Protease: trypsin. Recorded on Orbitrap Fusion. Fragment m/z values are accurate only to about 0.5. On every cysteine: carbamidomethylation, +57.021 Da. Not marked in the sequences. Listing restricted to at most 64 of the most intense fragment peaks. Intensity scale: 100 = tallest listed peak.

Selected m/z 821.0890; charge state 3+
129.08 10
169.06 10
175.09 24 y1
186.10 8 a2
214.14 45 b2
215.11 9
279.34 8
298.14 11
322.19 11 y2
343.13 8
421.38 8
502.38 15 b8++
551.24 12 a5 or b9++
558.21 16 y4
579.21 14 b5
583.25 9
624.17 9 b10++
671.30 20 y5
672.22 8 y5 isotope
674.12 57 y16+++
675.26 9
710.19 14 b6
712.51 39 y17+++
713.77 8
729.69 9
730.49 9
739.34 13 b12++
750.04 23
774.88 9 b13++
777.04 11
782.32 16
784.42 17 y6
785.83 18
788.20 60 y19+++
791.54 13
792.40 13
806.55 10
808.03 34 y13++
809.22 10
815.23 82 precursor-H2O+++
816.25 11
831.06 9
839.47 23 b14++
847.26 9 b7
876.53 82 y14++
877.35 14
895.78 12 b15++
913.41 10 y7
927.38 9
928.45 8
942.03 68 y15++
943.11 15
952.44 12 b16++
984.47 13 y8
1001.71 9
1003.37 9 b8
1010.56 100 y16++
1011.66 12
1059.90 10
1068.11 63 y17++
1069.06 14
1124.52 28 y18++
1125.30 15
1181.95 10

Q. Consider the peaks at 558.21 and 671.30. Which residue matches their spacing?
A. Between the peaks lies a gap of 113.09, matching leucine or isoleucine (L/I), for which the residue mass is 113.08.

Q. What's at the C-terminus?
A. Arginine, written R.

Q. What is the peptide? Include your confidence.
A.
* VNIDHMHRPFTEAEILHVFR: secure

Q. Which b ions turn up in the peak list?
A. b2, b5, b6, b7, b8, b10, b12, b13, b14, b15 and b16.

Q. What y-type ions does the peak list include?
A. y1, y2, y4, y5, y6, y7, y8, y13, y14, y15, y16, y17, y18 and y19.

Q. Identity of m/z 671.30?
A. m/z 671.30 represents y5, namely the last 5 residues (LHVFR), charge 1+.